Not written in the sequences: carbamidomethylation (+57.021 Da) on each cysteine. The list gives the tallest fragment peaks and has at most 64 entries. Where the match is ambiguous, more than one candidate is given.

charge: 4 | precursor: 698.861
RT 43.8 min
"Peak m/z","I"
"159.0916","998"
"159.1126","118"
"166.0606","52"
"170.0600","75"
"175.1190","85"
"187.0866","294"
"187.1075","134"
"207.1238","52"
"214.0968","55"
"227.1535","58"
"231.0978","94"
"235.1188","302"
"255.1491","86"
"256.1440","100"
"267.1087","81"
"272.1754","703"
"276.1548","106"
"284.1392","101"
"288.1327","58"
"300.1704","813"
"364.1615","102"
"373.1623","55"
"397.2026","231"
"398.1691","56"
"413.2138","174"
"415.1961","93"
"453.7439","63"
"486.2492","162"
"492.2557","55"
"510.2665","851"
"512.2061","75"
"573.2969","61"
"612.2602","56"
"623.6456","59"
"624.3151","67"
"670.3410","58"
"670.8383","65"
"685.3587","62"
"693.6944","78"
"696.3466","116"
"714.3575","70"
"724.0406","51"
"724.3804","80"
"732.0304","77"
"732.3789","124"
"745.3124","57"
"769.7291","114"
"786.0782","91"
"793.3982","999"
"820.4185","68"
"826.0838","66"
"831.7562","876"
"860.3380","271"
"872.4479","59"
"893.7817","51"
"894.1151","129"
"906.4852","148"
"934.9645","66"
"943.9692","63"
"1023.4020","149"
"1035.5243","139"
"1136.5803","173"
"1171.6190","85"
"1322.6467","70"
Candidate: LWWLDLKSGAQATWTELPWPHEK (confident)
Modifications: none
Calculated monoisotopic mass: 2791.4122 Da
Intensity explained: 77%
Backbone bonds with an ion: 14 of 22
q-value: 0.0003
Labelled peaks: {"159.0916": "imm W", "207.1238": "internal-PH-CO", "231.0978": "internal-TE", "235.1188": "internal-PH", "256.1440": "internal-PW-CO", "267.1087": "internal-HE", "272.1754": "a2", "276.1548": "y2", "284.1392": "internal-PW", "288.1327": "internal-TW", "300.1704": "b2", "364.1615": "internal-PHE", "373.1623": "internal-WW", "397.2026": "y6++", "413.2138": "y3", "415.1961": "internal-WLD", "453.7439": "y7++", "486.2492": "b3", "492.2557": "y4-H2O", "510.2665": "y4", "693.6944": "y18+++", "696.3466": "y5", "714.3575": "b5", "732.0304": "y19+++", "769.7291": "y20+++", "793.3982": "y6", "820.4185": "b14-NH3++", "831.7562": "y21+++", "893.7817": "y22+++", "894.1151": "y22+++ 13C", "906.4852": "y7", "934.9645": "b16-H2O++", "943.9692": "b16++", "1035.5243": "y8", "1136.5803": "y9", "1322.6467": "y10"}

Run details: Conditions of this sample: material: plasma. Proteolysis was carried out with trypsin. Fragmentation type: HCD.